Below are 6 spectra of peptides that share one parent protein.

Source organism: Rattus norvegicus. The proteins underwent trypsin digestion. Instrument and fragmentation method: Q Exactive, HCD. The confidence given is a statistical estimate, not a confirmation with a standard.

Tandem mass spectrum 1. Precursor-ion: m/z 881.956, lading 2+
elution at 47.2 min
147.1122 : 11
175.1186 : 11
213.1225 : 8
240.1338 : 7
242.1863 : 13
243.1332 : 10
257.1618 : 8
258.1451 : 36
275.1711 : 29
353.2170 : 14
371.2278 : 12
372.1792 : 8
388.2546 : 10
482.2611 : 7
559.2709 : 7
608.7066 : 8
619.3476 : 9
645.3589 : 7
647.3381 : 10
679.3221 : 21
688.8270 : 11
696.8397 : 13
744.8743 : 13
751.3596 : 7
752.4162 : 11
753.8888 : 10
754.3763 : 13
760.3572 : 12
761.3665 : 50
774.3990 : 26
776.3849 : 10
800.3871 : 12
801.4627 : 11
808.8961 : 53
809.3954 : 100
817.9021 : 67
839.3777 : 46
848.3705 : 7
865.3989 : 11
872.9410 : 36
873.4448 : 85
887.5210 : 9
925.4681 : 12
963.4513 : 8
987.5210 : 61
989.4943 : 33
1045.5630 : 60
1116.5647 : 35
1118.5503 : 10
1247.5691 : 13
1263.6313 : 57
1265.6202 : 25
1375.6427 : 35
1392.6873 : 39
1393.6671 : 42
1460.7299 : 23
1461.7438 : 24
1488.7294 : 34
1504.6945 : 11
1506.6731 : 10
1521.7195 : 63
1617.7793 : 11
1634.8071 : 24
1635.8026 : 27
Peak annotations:
- 147.1122: y1 +K
- 275.1711: y2 +Q
- 388.2546: y3 +L
- 645.3589: y5 +EQ
- 801.4627: y6 +R
- 987.5210: y8 +GE
- 1116.5647: y9 +E
- 1263.6313: y10 +F
- 1392.6873: y11 +E
- 696.8397: y11²⁺
- 1521.7195: y12 +E
- 761.3665: y12²⁺
- 1634.8071: y13 +L
- 817.9021: y13²⁺
- 242.1863: b2 +KL
- 371.2278: b3 +E
- 647.3381: b5 +EF
- 776.3849: b6 +E
- 1118.5503: b9 +GER
- 1247.5691: b10 +E
- 1375.6427: b11 +Q
- 1488.7294: b12 +L
- 744.8743: b12²⁺
- 808.8961: b13²⁺ +Q
- 257.1618: y2-H2O
- 258.1451: y2-NH3
- 1504.6945: y12-NH3
- 1617.7793: y13-NH3
- 809.3954: y13-NH3²⁺
- 353.2170: b3-H2O
- 482.2611: b4-H2O
- 679.3221: b11-H2O²⁺
- 800.3871: b13-NH3²⁺
- 619.3476: a5
- 1460.7299: a12
- 872.9410: precursor-H2O²⁺
- 873.4448: precursor-NH3²⁺
- 243.1332: int(LE)
- 372.1792: int(LEE)
- 1461.7438: a12 isotope
- 1635.8026: y13 isotope
Candidates:
1. KLEEFEGEREQLQK (confidence 0.99)

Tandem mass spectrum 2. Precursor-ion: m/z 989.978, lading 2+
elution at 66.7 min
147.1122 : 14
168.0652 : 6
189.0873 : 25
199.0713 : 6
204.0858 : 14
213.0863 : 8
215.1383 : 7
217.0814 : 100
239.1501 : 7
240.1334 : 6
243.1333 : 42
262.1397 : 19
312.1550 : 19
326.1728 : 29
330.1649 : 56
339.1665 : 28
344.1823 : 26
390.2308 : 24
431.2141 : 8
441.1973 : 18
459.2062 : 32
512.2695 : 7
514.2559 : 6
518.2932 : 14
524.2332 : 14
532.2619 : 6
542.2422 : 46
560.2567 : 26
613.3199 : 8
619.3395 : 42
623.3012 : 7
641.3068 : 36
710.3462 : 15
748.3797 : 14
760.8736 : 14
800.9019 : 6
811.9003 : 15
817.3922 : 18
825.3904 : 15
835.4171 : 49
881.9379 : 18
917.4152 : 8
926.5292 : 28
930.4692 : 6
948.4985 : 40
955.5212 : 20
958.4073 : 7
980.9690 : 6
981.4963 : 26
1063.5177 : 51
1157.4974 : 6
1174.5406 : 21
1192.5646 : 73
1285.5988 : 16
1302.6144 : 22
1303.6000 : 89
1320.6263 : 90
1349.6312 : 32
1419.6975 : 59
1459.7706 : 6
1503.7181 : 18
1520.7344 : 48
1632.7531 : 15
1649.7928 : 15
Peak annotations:
- 147.1122: y1 +K
- 262.1397: y2 +D
- 390.2308: y3 +K
- 518.2932: y4 +Q
- 619.3395: y5 +T
- 748.3797: y6 +E
- 835.4171: y7 +S
- 948.4985: y8 +L
- 1063.5177: y9 +D
- 532.2619: y9²⁺
- 1192.5646: y10 +E
- 1320.6263: y11 +Q
- 1419.6975: y12 +V
- 710.3462: y12²⁺
- 1520.7344: y13 +T
- 760.8736: y13²⁺
- 1649.7928: y14 +E
- 825.3904: y14²⁺
- 881.9379: y15²⁺ +L
- 217.0814: b2 +SE
- 330.1649: b3 +L
- 459.2062: b4 +E
- 560.2567: b5 +T
- 817.3922: y7-H2O
- 1174.5406: y10-H2O
- 1302.6144: y11-H2O
- 1303.6000: y11-NH3
- 1503.7181: y13-NH3
- 1632.7531: y14-NH3
- 199.0713: b2-H2O
- 312.1550: b3-H2O
- 441.1973: b4-H2O
- 542.2422: b5-H2O
- 641.3068: b6-H2O
- 189.0873: a2
- 431.2141: a4
- 980.9690: precursor-H2O²⁺
- 215.1383: int(EL-CO)
- 243.1333: int(EL)
- 326.1728: int(LET-H2O)
- 344.1823: int(LET)
Candidates:
1. SELETVQEDLSETQKDK (confidence 0.99)

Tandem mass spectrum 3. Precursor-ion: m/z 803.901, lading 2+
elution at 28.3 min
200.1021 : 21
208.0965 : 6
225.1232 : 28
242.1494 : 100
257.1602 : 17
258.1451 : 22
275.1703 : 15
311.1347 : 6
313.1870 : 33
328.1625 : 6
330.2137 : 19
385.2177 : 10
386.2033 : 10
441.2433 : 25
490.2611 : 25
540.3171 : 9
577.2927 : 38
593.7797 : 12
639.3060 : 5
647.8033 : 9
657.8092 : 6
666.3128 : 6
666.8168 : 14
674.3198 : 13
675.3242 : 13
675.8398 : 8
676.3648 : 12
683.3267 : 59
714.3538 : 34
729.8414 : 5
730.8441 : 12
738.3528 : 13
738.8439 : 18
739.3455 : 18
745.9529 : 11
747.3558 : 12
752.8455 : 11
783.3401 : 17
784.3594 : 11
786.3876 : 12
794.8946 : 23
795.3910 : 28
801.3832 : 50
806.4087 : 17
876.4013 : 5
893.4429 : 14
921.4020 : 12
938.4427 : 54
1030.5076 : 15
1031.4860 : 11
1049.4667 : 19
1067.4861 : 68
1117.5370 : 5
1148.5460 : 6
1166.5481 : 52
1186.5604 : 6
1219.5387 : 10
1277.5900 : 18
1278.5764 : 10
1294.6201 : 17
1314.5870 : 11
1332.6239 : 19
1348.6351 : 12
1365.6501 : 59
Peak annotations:
- 275.1703: y2 +QK
- 490.2611: y4 +SQ
- 577.2927: y5 +S
- 714.3538: y6 +H
- 801.3832: y7 +S
- 938.4427: y8 +H
- 1067.4861: y9 +E
- 1166.5481: y10 +V
- 1294.6201: y11 +Q
- 647.8033: y11²⁺
- 1365.6501: y12 +A
- 683.3267: y12²⁺
- 747.3558: y13²⁺ +Q
- 242.1494: b2 +LQ
- 313.1870: b3 +A
- 441.2433: b4 +Q
- 540.3171: b5 +V
- 806.4087: b7 +EH
- 893.4429: b8 +S
- 1030.5076: b9 +H
- 1117.5370: b10 +S
- 1332.6239: b12 +SQ
- 666.8168: b12²⁺
- 730.8441: b13²⁺ +Q
- 257.1602: y2-H2O
- 258.1451: y2-NH3
- 385.2177: y3-H2O
- 386.2033: y3-NH3
- 784.3594: y7-NH3
- 1049.4667: y9-H2O
- 1148.5460: y10-H2O
- 1277.5900: y11-NH3
- 1348.6351: y12-NH3
- 674.3198: y12-H2O²⁺
- 738.3528: y13-H2O²⁺
- 738.8439: y13-NH3²⁺
- 225.1232: b2-NH3
- 1186.5604: b11-H2O
- 593.7797: b11-H2O²⁺
- 657.8092: b12-H2O²⁺
- 794.8946: precursor-H2O²⁺
- 795.3910: precursor-NH3²⁺
- 200.1021: int(QA)
- 328.1625: int(QAQ)
- 739.3455: y13-NH3²⁺ isotope
Candidates:
1. LQAQVEHSHSSQQK (confidence 0.99)

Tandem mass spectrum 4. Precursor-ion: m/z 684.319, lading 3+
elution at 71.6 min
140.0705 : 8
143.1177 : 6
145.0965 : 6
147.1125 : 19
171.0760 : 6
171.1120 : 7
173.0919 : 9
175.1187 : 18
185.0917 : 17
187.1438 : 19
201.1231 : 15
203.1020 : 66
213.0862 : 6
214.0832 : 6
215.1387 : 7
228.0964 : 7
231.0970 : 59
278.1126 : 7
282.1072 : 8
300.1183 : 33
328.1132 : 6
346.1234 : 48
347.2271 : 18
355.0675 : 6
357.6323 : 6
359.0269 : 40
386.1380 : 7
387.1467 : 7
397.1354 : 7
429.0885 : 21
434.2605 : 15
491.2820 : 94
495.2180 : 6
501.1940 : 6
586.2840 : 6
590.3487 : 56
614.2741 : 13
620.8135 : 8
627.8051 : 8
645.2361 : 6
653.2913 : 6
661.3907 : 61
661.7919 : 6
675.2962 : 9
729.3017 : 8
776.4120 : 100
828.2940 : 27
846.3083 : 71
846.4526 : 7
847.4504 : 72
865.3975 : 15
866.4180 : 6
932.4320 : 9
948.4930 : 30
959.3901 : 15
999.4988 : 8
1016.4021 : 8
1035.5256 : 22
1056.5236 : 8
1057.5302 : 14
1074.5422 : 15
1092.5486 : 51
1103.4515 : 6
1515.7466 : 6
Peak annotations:
- 147.1125: y1 +K
- 347.2271: y3 +SL
- 434.2605: y4 +S
- 491.2820: y5 +G
- 590.3487: y6 +V
- 661.3907: y7 +A
- 776.4120: y8 +D
- 847.4504: y9 +A
- 948.4930: y10 +T
- 1035.5256: y11 +S
- 1092.5486: y12 +G
- 231.0970: b2 +TE
- 346.1234: b3 +D
- 645.2361: b6 +PSD
- 846.3083: b9 +SGG
- 959.3901: b10 +L
- 1016.4021: b11 +G
- 1103.4515: b12 +S
- 1074.5422: y12-H2O
- 213.0862: b2-H2O
- 328.1132: b3-H2O
- 828.2940: b9-H2O
- 203.1020: a2
- 143.1177: int(GL-CO)
- 145.0965: int(TA-CO)
- 171.1120: int(GL)
- 173.0919: int(TA)
- 185.0917: int(PS)
- 201.1231: int(SL)
- 282.1072: int(DPS-H2O)
- 300.1183: int(DPS)
- 387.1467: int(PSDS)
- 501.1940: int(PSDSGG)
Candidates:
1. TEDPSDSGGLGSTADAVGSSLK (confidence 0.99)

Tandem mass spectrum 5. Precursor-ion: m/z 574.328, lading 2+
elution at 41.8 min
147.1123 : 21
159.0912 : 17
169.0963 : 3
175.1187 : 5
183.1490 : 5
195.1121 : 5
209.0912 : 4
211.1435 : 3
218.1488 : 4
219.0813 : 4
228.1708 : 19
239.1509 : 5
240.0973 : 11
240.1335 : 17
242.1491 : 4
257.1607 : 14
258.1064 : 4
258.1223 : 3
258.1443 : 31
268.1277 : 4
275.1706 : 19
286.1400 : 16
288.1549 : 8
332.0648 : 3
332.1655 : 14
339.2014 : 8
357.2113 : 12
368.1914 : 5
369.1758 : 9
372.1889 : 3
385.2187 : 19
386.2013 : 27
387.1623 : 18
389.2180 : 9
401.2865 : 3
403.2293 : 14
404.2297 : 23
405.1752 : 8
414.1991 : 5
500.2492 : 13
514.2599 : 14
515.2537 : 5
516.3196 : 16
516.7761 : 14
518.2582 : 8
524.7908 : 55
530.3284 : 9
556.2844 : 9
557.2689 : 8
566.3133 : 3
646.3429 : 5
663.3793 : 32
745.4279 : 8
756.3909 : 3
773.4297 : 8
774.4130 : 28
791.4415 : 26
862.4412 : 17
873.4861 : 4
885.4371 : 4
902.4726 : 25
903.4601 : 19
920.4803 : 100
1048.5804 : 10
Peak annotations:
- 147.1123: y1 +K
- 275.1706: y2 +Q
- 403.2293: y3 +Q
- 516.3196: y4 +L
- 663.3793: y5 +F
- 791.4415: y6 +Q
- 920.4803: y7 +E
- 1048.5804: y8 +K
- 524.7908: y8²⁺
- 228.1708: b2 +VK
- 357.2113: b3 +E
- 745.4279: b6 +QFL
- 873.4861: b7 +Q
- 257.1607: y2-H2O
- 258.1443: y2-NH3
- 385.2187: y3-H2O
- 386.2013: y3-NH3
- 774.4130: y6-NH3
- 902.4726: y7-H2O
- 903.4601: y7-NH3
- 211.1435: b2-NH3
- 339.2014: b3-H2O
- 240.0973: int(EQ-H2O)
- 242.1491: int(LQ)
- 258.1064: int(EQ)
- 389.2180: int(QFL)
- 405.1752: int(EQF)
- 518.2582: int(EQFL)
Candidates:
1. VKEQFLQQK (confidence 0.99)

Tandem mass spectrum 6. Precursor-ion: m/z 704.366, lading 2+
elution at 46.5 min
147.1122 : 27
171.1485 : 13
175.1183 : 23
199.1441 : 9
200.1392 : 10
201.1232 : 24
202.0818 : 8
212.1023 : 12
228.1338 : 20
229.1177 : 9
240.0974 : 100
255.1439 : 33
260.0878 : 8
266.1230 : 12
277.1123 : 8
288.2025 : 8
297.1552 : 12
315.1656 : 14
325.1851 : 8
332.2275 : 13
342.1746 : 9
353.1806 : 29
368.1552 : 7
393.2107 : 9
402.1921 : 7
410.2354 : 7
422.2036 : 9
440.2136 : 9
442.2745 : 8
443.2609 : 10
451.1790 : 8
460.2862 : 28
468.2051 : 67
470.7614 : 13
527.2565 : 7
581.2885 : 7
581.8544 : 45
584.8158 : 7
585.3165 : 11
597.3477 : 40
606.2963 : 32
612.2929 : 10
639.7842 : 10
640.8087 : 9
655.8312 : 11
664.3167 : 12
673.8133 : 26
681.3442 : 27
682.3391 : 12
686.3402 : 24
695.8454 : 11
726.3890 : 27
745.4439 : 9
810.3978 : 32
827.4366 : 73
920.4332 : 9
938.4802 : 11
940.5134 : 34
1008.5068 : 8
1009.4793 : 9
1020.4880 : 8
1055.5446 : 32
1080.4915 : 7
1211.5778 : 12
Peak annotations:
- 147.1122: y1 +K
- 332.2275: y3 +GK
- 460.2862: y4 +Q
- 597.3477: y5 +H
- 726.3890: y6 +E
- 827.4366: y7 +T
- 940.5134: y8 +L
- 470.7614: y8²⁺
- 1055.5446: y9 +D
- 584.8158: y10²⁺ +L
- 240.0974: b2 +[Gln->pyro-Glu]-QQ
- 353.1806: b3 +L
- 468.2051: b4 +D
- 581.2885: b5 +L
- 682.3391: b6 +T
- 442.2745: y4-H2O
- 443.2609: y4-NH3
- 810.3978: y7-NH3
- 451.1790: b4-NH3
- 212.1023: a2
- 325.1851: a3
- 440.2136: a4
- 695.8454: precursor-NH3²⁺
- 201.1232: int(LD-CO)
- 229.1177: int(LD)
- 266.1230: int(HQ)
- 368.1552: int(TEH)
Candidates:
1. [Gln->pyro-Glu]-QQLDLTEHQGKK (confidence 0.99)

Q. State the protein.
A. Golgin A3 (Golga3, D3ZLD5).

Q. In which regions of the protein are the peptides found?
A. TEDPSDSGGLGSTADAVGSSLK (251-272), LQAQVEHSHSSQQK (445-458), KLEEFEGEREQLQK (669-682), VKEQFLQQK (837-845), QQLDLTEHQGKK (1301-1312), SELETVQEDLSETQKDK (1326-1342).

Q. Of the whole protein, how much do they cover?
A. In residues: 88 of 1487, or 6%.